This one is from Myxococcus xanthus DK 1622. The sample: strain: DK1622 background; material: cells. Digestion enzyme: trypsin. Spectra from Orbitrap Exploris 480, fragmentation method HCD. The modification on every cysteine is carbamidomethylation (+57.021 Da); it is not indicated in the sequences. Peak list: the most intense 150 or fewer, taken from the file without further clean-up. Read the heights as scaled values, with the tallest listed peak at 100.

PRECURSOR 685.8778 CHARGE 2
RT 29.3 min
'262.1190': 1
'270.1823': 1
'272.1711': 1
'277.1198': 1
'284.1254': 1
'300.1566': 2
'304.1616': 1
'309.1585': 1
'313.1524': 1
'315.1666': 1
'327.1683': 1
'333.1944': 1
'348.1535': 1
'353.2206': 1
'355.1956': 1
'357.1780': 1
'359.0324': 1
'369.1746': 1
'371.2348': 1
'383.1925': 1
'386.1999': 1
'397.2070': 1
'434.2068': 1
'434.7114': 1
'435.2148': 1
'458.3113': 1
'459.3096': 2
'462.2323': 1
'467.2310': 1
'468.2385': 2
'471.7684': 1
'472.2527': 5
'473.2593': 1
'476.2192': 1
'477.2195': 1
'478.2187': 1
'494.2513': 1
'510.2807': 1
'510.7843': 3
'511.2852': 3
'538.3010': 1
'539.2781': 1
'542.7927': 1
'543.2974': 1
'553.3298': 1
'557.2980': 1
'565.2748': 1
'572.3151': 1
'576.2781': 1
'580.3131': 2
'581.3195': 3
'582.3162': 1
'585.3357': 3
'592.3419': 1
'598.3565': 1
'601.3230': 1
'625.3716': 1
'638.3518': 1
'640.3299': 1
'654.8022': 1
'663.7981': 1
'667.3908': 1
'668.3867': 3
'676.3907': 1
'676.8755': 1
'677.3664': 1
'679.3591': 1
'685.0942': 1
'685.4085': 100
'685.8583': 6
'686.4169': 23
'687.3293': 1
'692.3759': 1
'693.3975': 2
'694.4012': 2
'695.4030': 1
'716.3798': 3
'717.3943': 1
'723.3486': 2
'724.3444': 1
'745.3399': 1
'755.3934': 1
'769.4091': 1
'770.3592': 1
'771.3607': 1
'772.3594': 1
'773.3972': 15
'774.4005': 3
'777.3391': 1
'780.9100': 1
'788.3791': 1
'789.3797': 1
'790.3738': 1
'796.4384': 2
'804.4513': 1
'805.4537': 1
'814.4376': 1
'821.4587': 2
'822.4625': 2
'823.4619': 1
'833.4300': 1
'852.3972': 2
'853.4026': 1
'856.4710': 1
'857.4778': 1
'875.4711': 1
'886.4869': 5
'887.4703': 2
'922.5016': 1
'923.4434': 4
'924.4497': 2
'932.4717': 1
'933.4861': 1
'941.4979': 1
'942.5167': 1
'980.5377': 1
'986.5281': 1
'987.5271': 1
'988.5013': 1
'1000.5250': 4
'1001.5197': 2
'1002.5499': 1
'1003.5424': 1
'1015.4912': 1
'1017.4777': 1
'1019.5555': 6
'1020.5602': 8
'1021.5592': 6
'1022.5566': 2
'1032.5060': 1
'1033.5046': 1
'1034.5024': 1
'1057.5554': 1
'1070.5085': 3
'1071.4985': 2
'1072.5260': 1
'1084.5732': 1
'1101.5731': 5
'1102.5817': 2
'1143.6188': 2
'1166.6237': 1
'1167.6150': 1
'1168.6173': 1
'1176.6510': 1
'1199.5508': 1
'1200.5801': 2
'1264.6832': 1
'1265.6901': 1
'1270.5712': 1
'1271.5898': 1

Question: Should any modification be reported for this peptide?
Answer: Modifications to report: none.

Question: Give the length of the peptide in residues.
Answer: 13 amino acid residues.

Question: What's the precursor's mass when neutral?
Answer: Result 1369.741 Da; calc: (m/z − 1.00728) × 2.

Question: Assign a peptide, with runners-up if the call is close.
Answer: GLVTNLGMLPAER 0.99

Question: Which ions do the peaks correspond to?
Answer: 773.3972 y(7)+, 472.2527 y(4)+, 1101.5731 y(10)+, 886.4869 y(8)+, 1000.5250 y(9)+, 585.3357 y(5)+, 774.4005 y(7)+ iso1, 716.3798 y(6)+, 1001.5197 y(9)+ iso1, 1102.5817 y(10)+ iso1, 270.1823 b(3)+, 677.3664 precursor-NH3++, 473.2593 y(4)+ iso1, 304.1616 y(2)+, 315.1666 internal-VTN, 598.3565 b(6)+, 638.3518 b(7)-NH3+, 353.2206 b(4)-H2O+, 755.3934 y(7)-H2O+, 676.8755 precursor-H2O++
Likely interfering peptide: MDKTPGGTPFPTQLLYER [z=3] - 476.2192 b(4)+, 580.3131 y(4)+, 693.3975 y(5)+, 922.5016 y(7)+, 1019.5555 y(8)+, 1166.6237 y(9)+